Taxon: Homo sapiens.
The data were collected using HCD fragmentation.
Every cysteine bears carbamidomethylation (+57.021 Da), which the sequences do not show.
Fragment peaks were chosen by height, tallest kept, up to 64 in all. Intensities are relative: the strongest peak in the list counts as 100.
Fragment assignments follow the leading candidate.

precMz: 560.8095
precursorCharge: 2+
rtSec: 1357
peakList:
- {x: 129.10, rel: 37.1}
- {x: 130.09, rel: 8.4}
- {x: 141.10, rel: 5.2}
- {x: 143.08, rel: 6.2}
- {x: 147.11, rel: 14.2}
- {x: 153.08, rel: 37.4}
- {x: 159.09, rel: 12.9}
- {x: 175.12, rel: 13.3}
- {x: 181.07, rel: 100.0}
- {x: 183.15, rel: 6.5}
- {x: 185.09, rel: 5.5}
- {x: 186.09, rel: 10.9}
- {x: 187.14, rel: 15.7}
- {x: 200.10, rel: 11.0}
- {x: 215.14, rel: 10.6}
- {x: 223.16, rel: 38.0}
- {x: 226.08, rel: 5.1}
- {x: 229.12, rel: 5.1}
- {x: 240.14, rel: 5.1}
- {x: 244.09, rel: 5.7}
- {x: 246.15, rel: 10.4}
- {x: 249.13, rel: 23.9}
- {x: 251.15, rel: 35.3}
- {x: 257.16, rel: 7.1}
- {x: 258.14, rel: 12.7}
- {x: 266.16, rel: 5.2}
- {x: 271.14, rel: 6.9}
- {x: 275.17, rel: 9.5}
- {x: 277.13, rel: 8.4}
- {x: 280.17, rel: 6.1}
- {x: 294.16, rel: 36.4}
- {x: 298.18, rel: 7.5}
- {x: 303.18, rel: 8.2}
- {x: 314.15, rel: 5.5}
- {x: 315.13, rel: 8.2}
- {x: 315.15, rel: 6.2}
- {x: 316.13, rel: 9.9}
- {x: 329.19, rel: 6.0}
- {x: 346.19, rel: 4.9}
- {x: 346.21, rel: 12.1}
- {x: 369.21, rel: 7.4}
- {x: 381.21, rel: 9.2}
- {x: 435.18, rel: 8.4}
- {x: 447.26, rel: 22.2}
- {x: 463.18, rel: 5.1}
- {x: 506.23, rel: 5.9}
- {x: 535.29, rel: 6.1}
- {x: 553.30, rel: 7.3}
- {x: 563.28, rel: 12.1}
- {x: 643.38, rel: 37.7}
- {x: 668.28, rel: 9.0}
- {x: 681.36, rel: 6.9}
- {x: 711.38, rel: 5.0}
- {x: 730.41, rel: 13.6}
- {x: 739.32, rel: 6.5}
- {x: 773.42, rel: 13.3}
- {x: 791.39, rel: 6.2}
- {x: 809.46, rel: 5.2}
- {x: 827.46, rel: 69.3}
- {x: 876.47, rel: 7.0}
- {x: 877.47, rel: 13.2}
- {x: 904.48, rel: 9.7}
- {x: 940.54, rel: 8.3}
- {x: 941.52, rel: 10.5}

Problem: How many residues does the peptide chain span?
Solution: Residue count: 10.

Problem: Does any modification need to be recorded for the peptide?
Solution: Yes, record carbamylation on the N-terminus.

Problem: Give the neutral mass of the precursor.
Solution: It is 1119.604 Da, since (m/z − 1.00728) × 2 gives that value.

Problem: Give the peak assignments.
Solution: 147.11 -> y1, 275.17 -> y2, 346.21 -> y3, 447.26 -> y4, 643.38 -> y6, 730.41 -> y7, 827.46 -> y8, 940.54 -> y9, 181.07 -> b1, 294.16 -> b2, 129.10 -> y1-H2O, 130.09 -> y1-NH3, 257.16 -> y2-H2O, 258.14 -> y2-NH3, 153.08 -> a1, 266.16 -> a2, 185.09 -> PS internal, 200.10 -> AQ internal, 280.17 -> LPS-H2O internal, 298.18 -> LPS internal, 369.21 -> PVTA internal, 381.21 -> PSPV internal, 553.30 -> PSPVTA internal

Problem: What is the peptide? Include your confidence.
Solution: [Carbamyl]-HLPSPVTAQK
Est. probability: 0.99
Competing matches: none

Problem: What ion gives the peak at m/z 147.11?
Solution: The ion y1 accounts for m/z 147.11: the last residue (K), charge 1+.